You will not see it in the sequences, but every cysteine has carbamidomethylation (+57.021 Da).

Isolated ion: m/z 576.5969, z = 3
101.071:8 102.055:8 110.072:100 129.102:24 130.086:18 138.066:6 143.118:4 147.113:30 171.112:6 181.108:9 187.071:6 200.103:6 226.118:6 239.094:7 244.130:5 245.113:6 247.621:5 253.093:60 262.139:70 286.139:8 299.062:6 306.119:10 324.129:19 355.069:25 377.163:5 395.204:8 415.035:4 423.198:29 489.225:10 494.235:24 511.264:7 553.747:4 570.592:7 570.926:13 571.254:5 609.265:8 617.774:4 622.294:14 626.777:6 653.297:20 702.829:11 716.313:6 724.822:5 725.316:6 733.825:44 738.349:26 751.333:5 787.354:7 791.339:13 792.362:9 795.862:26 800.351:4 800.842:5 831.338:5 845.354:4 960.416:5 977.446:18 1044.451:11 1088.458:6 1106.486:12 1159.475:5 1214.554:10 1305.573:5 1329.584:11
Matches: {"HDAVAQEGQCRVDDK": "99%"}
Modified residues: only the fixed ones; Chemical formula: C68H110N24O27S; Monoisotopic mass: 1726.7693 Da; Error: -0.2 ppm; Intensity explained: 84%; Backbone bonds with an ion: 12 of 14; Neutral mass: 1726.769 Da
Labelled peaks: 110.072 is immonium H, 262.139 is y2+, 253.093 is b2+, 733.825 is b13++, 147.113 is y1+, 423.198 is b4+, 738.349 is y13++, 795.862 is y14++, 129.102 is y1-H2O+, 494.235 is b5+, 653.297 is y11++, 324.129 is b3+, 130.086 is y1-NH3+, 977.446 is y8+, 622.294 is b6+, 791.339 is b14++, 570.926 is precursor-NH3+++, 1106.486 is y9+, 702.829 is y12++, 306.119 is b3-H2O+, 489.225 is y8++, 792.362 is y6+, 101.071 is immonium Q, 286.139 is internal DAV, 102.055 is immonium E, 395.204 is a4+, 609.265 is y10-NH3++, 787.354 is y14-NH3++, 570.592 is precursor-H2O+++, 626.777 is b11++, 245.113 is y2-NH3+, 187.071 is internal DA, 200.103 is internal AQ, 171.112 is internal AV, 725.316 is b13-NH3++, 1305.573 is y11+, 377.163 is y3+, 247.621 is b5++, 751.333 is b7+, 960.416 is y8-NH3+, 724.822 is b13-H2O++, 244.130 is y2-H2O+, 143.118 is internal AV-CO, 617.774 is y10++, 553.747 is y9++

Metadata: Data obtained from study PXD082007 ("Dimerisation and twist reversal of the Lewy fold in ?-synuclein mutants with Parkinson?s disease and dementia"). The sample was sourced from Homo sapiens. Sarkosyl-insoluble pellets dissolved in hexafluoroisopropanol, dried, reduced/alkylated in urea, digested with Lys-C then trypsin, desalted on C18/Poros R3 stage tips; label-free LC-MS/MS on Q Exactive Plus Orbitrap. Experimental condition: material: brain; extract: sarkosyl-insoluble fraction; method: label-free LC-MS/MS, Q Exactive Plus. Proteins were subjected to digestion with trypsin. Tandem mass spectra were obtained by HCD.